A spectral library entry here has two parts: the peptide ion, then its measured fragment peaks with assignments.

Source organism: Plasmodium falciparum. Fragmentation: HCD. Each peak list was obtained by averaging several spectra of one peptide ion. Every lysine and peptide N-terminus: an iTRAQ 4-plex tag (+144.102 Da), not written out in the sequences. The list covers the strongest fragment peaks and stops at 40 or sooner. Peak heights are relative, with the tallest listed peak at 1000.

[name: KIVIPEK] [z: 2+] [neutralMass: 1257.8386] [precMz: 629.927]
# peak_mz, Abundance, ion
110.071, 82, 
136.076, 48, 
145.108, 108, whole tag
145.113, 48, 
173.520, 36, 
175.119, 77, 
228.182, 63, 
284.643, 43, 
291.216, 435, y1
393.225, 51, 
402.250, 36, y2-H2O
402.877, 40, 
417.307, 113, b1
420.257, 61, y2
454.280, 36, 
469.283, 46, 
485.359, 47, 
502.396, 61, a2
515.306, 70, 
517.312, 1000, y3
530.393, 189, b2
557.878, 45, 
597.343, 167, 
598.441, 92, 
601.466, 53, a3
608.368, 47, 
620.926, 31, precursor-H2O(2+)
621.337, 33, 
627.461, 52, 
653.375, 38, 
714.549, 72, a4
729.464, 151, y5
740.538, 61, 
742.545, 359, b4
782.420, 31, 
842.550, 126, y6
872.498, 32, 
968.644, 59, b6
1049.576, 44, 
1114.748, 285, 
Estimated probability: 98%

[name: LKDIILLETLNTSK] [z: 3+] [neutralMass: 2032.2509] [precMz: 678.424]
# peak_mz, Abundance, ion
145.108, 50, whole tag
199.181, 34, 
251.701, 39, 
265.699, 67, b2(2+)
287.220, 69, 
291.215, 214, y1
322.210, 99, 
323.212, 1000, b3(2+)
378.247, 288, y2
378.753, 37, 
379.754, 326, b4(2+)
422.299, 125, 
435.297, 44, 
435.797, 87, 
436.296, 364, b5(2+)
478.841, 68, 
479.295, 277, y3
491.835, 44, 
492.338, 55, 
492.838, 445, b6(2+)
501.316, 45, internal-KDI
549.380, 69, b7(2+)
575.325, 54, y4-H2O
576.311, 154, y4-NH3
591.333, 37, 
593.338, 579, y4
613.901, 175, b8(2+)
643.418, 39, 
645.417, 277, b3
655.420, 125, b9-H2O(2+)
657.388, 113, 
664.425, 55, b9(2+)
689.395, 36, y5-NH3
706.421, 176, y5
758.501, 224, b4
807.469, 153, y6
869.579, 35, 
871.585, 344, b5
936.512, 79, y7
984.669, 131, b6
Estimated probability: 99%

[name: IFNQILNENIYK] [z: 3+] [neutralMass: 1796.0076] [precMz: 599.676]
# peak_mz, Abundance, ion
110.072, 141, 
129.102, 60, 
133.086, 670, 
136.076, 309, immonium Y
145.108, 268, whole tag
175.119, 59, 
183.113, 60, 
200.140, 95, internal-LN-CO
216.098, 56, internal-NE-CO
226.083, 167, internal-NE-H2O
228.135, 101, internal-LN
228.182, 71, 
230.199, 68, a1
244.093, 174, internal-NE
258.194, 177, b1
260.157, 66, 
268.670, 69, 
291.215, 959, y1
301.200, 57, 
324.185, 93, 
357.177, 50, internal-LNE
358.136, 69, internal-NEN
358.218, 51, 
404.300, 60, 
405.263, 146, b2
454.279, 958, y2
473.289, 55, 
491.309, 45, a3
519.306, 333, b3
536.333, 377, 
567.364, 149, y3
619.370, 153, a4
630.338, 56, b4-NH3
647.365, 1000, b4
664.381, 56, y4-NH3
681.406, 141, y4
760.450, 284, b5
873.534, 55, b6
907.467, 51, y6-NH3
924.495, 68, y6
Estimated probability: 99%

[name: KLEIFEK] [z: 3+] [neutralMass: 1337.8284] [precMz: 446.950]
# peak_mz, Abundance, ion
136.076, 72, 
145.110, 486, whole tag
175.120, 61, 
195.160, 323, 
209.157, 307, b1(2+)
215.140, 34, 
228.183, 95, 
246.194, 50, 
251.702, 179, 
265.699, 146, b2(2+)
291.216, 1000, y1
301.201, 43, 
316.224, 356, 
329.220, 48, 
330.222, 726, b3(2+)
342.020, 61, 
343.017, 43, 
360.031, 53, 
361.028, 39, 
363.761, 40, 
372.767, 94, 
378.250, 39, b4-NH3(2+)
386.293, 43, 
386.764, 98, b4(2+)
388.270, 32, 
402.249, 299, y2-H2O
404.301, 226, 
417.307, 54, b1
420.260, 290, y2
440.948, 57, precursor-H2O(3+)
460.305, 36, 
515.335, 46, 
517.387, 111, 
530.392, 45, b2
567.329, 592, y3
597.874, 144, 
631.441, 45, a3
659.437, 237, b3
680.414, 175, y4
772.521, 46, b4
Estimated probability: 99%